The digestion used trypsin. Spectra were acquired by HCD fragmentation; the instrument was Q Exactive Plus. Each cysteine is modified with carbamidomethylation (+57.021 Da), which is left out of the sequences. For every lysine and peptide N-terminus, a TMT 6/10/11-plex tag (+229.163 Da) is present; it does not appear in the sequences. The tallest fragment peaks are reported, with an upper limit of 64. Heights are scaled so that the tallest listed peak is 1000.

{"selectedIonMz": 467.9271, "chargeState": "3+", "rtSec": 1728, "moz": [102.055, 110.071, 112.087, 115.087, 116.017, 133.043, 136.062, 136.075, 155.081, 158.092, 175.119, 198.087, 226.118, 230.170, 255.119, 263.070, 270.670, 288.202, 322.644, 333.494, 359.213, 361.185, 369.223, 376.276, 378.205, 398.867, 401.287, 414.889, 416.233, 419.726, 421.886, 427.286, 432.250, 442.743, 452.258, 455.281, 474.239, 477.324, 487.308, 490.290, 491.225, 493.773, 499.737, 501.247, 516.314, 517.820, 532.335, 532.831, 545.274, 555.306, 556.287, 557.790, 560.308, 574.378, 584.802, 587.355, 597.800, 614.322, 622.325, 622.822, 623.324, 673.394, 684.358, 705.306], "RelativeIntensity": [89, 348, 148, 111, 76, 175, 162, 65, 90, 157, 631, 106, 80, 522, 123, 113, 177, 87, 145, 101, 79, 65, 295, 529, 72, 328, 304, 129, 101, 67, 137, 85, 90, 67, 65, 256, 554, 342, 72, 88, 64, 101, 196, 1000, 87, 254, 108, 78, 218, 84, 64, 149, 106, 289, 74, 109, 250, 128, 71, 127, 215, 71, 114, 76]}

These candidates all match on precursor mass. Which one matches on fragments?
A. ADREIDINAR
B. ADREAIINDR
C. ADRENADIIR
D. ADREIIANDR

C, i.e. ADRENADIIR. Ion types: b and y; matched: 4 for A, 4 for B, 9 for C and 4 for D.

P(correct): 0.99
Fragment assignments: 175.119: y1 | 288.202: y2 | 401.287: y3 | 516.314: y4 | 587.355: y5 | 493.773: y8++ | 416.233: b2 | 501.247: b7++ | 557.790: b8++ | 158.092: y1-NH3 | 555.306: b3-NH3 | 684.358: b4-NH3 | 102.055: imm E | 112.087: imm R-NH3 | 230.170: intact tag